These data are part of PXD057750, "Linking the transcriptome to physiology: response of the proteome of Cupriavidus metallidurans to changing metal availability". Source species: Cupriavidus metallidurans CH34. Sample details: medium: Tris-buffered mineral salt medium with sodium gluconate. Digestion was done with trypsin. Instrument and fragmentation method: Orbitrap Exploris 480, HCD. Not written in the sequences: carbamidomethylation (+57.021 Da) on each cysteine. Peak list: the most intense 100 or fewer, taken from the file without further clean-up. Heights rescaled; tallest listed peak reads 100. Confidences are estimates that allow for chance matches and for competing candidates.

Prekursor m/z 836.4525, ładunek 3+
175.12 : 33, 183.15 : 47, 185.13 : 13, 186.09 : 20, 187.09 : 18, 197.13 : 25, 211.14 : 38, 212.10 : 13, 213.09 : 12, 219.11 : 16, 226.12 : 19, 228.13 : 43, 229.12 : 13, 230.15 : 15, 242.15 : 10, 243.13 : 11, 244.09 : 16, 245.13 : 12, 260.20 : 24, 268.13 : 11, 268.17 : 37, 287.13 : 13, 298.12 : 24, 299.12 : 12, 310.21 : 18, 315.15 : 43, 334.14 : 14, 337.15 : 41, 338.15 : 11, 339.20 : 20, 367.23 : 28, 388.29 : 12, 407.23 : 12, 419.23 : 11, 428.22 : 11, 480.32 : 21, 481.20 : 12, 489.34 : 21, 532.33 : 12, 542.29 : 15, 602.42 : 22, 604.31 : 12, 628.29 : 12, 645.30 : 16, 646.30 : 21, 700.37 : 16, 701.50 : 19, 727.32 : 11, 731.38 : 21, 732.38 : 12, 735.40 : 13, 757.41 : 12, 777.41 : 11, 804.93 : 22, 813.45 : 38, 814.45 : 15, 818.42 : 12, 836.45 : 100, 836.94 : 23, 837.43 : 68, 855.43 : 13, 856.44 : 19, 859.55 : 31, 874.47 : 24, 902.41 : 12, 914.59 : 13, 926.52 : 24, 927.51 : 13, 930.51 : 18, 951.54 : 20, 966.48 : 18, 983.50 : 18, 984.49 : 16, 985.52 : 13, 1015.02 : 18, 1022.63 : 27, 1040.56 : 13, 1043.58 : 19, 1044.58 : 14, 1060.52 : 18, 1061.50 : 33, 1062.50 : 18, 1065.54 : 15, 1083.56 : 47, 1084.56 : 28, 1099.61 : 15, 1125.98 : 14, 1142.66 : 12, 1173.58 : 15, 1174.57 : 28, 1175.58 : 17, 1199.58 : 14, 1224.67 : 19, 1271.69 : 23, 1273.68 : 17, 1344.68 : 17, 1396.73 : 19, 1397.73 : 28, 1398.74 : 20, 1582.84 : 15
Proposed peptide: IPVAVFEGINAGDSDYSAVITKLK (0.99)
Mods: none
Molecular formula: C114H183N27O36
Monoisotopic mass: 2506.3319 Da
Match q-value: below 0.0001
Protein match: Leucine/isoleucine/valine transporter subunit, periplasmic-binding component of ABC superfamily (livK1, Q1LKG9)
Observed mass: 2506.336 Da
Peak annotations:
* 183.15 = a2
* 211.14 = b2
* 244.09 = AGD internal
* 260.20 = y2
* 268.17 = PVA internal
* 310.21 = b3
* 334.14 = FEG internal
* 367.23 = PVAV internal
* 388.29 = y3
* 480.32 = b5
* 489.34 = y4
* 602.42 = y5
* 701.50 = y6
* 813.45 = b8
* 814.45 = b8 M+1
* 836.45 = prec(3+)
* 859.55 = y8
* 926.52 = b9
* 1022.63 = y9
* 1040.56 = b10
* 1224.67 = y11
* 1396.73 = y13
* 1397.73 = y13 M+1
* 1398.74 = y13 M+2